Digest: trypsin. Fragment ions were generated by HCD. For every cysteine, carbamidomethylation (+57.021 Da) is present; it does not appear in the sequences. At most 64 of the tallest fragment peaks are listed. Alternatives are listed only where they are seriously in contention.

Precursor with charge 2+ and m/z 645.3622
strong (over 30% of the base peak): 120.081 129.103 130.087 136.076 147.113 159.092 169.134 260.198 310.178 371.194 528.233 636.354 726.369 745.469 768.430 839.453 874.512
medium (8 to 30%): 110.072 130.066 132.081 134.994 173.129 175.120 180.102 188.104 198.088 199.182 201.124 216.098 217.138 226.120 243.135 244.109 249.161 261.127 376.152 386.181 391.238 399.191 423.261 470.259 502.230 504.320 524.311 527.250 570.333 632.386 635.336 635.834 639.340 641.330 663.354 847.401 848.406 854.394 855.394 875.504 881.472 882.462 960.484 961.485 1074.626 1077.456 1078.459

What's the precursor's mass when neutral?
The neutral mass is 1288.710 Da, from (m/z − 1.00728) × 2.

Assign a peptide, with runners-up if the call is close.
QSSLELQLMIK
Confidence: almost certain

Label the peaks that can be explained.
147.113,y1+
745.469,y6+
129.103,y1-H2O+
130.087,y1-NH3+
371.194,ELQ internal
636.354,prec-H2O++
874.512,y7+
260.198,y2+
528.233,b5-NH3+
632.386,y5+
504.320,y4+
391.238,y3+
399.191,b4-NH3+
1074.626,y9+
881.472,b8-H2O+
198.088,b2-H2O+
527.250,b5-H2O+
216.098,b2+
188.104,a2+
882.462,b8-NH3+

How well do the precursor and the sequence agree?
m/z (calc) = 645.3603; error = +2.9 ppm.

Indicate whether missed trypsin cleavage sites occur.
Count: 0.